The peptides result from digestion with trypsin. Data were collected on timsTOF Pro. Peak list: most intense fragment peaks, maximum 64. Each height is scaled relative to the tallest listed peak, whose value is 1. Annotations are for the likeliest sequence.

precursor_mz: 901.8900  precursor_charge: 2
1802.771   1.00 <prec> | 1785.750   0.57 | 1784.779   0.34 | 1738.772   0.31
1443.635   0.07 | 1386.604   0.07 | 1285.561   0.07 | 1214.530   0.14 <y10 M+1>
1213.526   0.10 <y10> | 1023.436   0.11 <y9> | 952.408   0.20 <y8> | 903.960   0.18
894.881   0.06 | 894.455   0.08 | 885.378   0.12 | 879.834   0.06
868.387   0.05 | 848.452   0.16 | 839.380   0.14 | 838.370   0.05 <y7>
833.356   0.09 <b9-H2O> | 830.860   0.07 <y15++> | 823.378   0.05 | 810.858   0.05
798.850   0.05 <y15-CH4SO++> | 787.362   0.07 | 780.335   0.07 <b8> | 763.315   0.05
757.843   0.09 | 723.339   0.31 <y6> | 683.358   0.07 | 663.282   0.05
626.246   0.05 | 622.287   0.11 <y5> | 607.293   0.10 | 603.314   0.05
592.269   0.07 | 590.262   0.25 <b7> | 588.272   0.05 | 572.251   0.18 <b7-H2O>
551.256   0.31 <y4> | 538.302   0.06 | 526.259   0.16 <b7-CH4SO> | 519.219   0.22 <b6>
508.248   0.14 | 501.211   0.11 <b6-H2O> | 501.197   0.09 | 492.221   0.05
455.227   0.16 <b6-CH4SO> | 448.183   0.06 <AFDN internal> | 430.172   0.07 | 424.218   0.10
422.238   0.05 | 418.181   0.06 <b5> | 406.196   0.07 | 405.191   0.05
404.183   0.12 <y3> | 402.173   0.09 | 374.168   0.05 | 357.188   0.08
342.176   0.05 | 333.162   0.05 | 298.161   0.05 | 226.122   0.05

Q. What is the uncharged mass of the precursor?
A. Mass (neutral) 1801.765 Da, computed as (m/z − 1.00728) × 2.

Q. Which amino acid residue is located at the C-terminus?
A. R, that is, arginine.

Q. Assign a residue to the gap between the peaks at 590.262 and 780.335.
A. Subtraction gives 190.073, which matches the residue mass of tryptophan (W) with oxidation to kynurenine (190.074).

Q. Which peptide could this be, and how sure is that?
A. AAM(ox)AGTAW(kyn)ANDTAFDNR
Chance of being right: 0.90
Alternative assignments: nothing close

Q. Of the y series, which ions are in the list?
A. y3, y4, y5, y6, y7, y8, y9, y10 and y15.

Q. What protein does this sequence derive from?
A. TonB-dependent outer membrane receptor (CCNA_01034, A0A0H3C8G9), residues 340 to 356.

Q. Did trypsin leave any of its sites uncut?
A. Zero missed sites.